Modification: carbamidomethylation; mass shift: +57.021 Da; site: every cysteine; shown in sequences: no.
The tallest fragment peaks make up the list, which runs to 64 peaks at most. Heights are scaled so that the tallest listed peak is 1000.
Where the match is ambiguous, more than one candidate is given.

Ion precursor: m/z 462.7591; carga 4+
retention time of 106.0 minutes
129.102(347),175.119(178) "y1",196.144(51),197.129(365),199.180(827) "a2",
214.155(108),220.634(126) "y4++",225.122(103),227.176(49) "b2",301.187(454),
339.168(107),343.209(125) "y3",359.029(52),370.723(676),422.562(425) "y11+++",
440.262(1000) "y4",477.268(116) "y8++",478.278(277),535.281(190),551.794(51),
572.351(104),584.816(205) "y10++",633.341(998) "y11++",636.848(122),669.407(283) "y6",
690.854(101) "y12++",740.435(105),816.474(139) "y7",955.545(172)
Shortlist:
1. LIQIDPSQHFTKPPAR (prob. 0.50)
2. LIQLDPSQHFTKPPAR (prob. 0.50)
The I/L forms fit the peaks equally well.
Observed mass: 1847.007 Da

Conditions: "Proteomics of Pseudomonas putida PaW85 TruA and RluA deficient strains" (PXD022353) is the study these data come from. The sample is from Pseudomonas putida KT2440. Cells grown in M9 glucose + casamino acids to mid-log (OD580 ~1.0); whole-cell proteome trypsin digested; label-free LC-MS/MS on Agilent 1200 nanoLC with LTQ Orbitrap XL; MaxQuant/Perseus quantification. Sample conditions: strain: PaW85 (KT2440 isogenic); material: whole cells; genotype: wild type; medium: M9 glucose + casamino acids; time: mid-log phase. The proteins were cleaved with trypsin. Data acquired on LTQ Orbitrap XL.